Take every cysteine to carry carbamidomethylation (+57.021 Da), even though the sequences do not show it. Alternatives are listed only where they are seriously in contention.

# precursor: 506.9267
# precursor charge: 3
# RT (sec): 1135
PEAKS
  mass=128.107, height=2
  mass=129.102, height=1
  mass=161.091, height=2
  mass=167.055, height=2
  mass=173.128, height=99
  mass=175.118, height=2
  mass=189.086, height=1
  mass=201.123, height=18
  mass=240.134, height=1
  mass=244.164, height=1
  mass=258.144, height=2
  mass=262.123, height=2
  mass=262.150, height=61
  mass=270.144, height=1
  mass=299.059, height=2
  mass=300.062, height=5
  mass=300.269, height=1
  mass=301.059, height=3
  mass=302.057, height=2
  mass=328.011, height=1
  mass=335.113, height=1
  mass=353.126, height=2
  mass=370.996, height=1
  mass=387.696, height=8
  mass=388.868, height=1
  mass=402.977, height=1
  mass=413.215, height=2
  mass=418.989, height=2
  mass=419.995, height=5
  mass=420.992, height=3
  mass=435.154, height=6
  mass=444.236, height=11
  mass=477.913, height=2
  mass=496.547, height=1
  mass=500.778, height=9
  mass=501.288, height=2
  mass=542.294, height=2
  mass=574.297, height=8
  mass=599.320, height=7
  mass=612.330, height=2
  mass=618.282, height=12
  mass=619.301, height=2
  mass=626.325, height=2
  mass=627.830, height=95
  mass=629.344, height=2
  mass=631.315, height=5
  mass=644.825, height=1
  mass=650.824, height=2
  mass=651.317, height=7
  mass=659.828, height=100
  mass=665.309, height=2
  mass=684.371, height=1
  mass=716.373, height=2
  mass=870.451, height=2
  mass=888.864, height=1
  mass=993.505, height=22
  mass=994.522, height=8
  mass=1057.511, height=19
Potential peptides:
* SLGNM[+15.9949]ILRPGSDSR (prob. 0.99)
Mods: oxidation on M5
Formula: C61H107N21O22S
Matched intensity: 79%
From protein: Signal-transducing adaptor protein 1 (STAP1, Q9ULZ2)
Location: 196-209
Species: Homo sapiens
Order taken from the database: P9-D12
Fragment ions:
175.12  y1
262.15  y2
618.28  y6
387.70  y7 2+
444.24  y8 2+
500.78  y9 2+
574.30  y10 2+
631.32  y11 2+
659.83  y12 2+
716.37  y13 2+
477.91  y13 3+
201.12  b2
258.14  b3
542.29  y10-CH4SO 2+
599.32  y11-CH4SO 2+
627.83  y12-CH4SO 2+
650.82  y12-H2O 2+
651.32  y12-NH3 2+
684.37  y13-CH4SO 2+
240.13  b3-H2O
173.13  a2

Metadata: Taxon: Homo sapiens. Fragmented using HCD.